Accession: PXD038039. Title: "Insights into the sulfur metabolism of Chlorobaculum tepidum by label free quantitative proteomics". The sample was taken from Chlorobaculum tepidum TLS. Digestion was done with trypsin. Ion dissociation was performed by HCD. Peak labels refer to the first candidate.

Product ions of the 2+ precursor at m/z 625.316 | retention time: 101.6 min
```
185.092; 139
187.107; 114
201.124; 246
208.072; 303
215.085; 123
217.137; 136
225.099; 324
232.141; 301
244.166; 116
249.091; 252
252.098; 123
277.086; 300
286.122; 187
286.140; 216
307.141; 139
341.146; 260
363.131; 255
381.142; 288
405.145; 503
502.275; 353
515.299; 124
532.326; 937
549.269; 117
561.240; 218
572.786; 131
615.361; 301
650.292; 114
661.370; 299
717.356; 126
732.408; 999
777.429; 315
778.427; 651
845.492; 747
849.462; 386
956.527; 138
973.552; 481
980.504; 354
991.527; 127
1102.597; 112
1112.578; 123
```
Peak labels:
732.408: y6
532.326: y4
845.492: y7
405.145: b3
973.552: y8
277.086: b2
661.370: y5
341.146: b3-CH4SO
249.091: a2
956.527: y8-NH3
515.299: y4-NH3
1102.597: y9
Peptide matches:
* M[Oxidation]EQIAEPFIR [confident]
Elemental formula: C55H88N14O17S | Theoretical neutral mass: 1248.6173 Da | Explained intensity: 45% | Cleavages seen: 6 of 9 | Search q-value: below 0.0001 | Protein: Uridylate kinase (pyrH, P59003) | Position in protein: 105-114 | Protein's organism: Chlorobaculum tepidum | Residues whose order the peaks leave open: P7-R10